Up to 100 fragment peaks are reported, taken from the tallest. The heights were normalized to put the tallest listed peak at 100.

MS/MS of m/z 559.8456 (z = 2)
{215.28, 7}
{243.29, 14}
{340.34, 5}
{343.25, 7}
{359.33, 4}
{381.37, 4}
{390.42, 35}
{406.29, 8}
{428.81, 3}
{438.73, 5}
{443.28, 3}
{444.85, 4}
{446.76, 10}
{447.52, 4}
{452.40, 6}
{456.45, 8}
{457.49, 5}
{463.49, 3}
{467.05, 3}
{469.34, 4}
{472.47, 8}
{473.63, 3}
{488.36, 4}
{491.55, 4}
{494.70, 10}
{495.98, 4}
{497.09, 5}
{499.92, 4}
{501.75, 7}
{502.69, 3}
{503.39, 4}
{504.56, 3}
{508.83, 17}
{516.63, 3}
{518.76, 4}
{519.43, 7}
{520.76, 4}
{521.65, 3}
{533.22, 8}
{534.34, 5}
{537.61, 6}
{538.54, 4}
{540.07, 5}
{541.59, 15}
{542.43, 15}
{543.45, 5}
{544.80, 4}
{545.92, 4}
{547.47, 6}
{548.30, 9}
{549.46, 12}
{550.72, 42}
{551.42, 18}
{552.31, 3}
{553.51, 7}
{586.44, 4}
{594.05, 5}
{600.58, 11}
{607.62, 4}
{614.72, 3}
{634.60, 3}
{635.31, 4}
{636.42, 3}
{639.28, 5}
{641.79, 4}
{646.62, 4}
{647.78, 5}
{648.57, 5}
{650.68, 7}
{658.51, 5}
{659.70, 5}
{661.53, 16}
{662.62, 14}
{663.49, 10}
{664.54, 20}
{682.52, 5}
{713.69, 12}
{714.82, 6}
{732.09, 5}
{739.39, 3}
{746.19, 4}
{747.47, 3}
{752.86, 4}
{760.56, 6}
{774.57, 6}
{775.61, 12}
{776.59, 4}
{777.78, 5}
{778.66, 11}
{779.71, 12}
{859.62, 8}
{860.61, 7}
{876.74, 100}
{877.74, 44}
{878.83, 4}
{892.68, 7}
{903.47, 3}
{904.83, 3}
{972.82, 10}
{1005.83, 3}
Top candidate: LEYLQIVLK [likely, 65%]; LEYLQLVLK [unlikely, 35%]
The I/L forms fit the peaks equally well.
Interpreted peaks (top candidate):
a2+	215.28
b2+	243.29
y3+	359.33
b3+	406.29
y4+	472.47
y4+ 13C	473.63
b4+	519.43
prec-H2O++	550.72
y5+	600.58
y6+	713.69
y6+ 13C	714.82
b6+	760.56
b7+	859.62
y7+	876.74
y7+ 13C	877.74
b8+	972.82
y8+	1005.83

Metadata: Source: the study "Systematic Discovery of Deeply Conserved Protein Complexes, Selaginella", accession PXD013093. The biological source of the sample is Selaginella moellendorffii. The sample: run type: fraction series; material: green tissue; extract: native protein extract, size exclusion chromatography; fraction: SEC fraction 06. Cleaved with trypsin. MS instrument: Orbitrap Fusion Lumos. Fragment masses are of low resolution, good to about 0.5 m/z.